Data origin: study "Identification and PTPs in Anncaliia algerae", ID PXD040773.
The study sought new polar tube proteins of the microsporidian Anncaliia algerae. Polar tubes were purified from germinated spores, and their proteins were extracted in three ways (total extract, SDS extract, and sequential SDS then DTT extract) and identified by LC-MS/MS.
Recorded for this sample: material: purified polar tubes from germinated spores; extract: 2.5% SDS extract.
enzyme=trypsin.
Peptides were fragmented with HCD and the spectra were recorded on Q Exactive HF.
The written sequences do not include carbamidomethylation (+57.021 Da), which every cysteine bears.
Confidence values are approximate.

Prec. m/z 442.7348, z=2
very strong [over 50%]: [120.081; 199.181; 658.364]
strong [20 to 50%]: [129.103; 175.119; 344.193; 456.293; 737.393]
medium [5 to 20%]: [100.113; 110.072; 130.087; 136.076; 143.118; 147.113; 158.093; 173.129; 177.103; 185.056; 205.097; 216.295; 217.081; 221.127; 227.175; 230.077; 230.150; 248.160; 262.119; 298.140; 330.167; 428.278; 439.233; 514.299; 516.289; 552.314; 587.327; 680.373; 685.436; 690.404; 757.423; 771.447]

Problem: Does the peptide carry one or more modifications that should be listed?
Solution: None.

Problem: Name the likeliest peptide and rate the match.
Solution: FGGALYTR
Certainty: near certain
Lower-ranked matches: -

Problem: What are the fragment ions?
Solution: y1 (175.119); y3 (439.233); y4 (552.314); y6 (680.373); y7 (737.393); b2 (205.097); b3 (262.119); y1-NH3 (158.093); a2 (177.103); imm(F) (120.081); imm(Y) (136.076)

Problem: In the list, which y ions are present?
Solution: y1, y3, y4, y6 and y7.

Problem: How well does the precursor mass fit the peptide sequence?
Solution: The m/z should be 442.7349 in theory, so the error is -0.2 ppm.

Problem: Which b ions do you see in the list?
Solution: b2 and b3.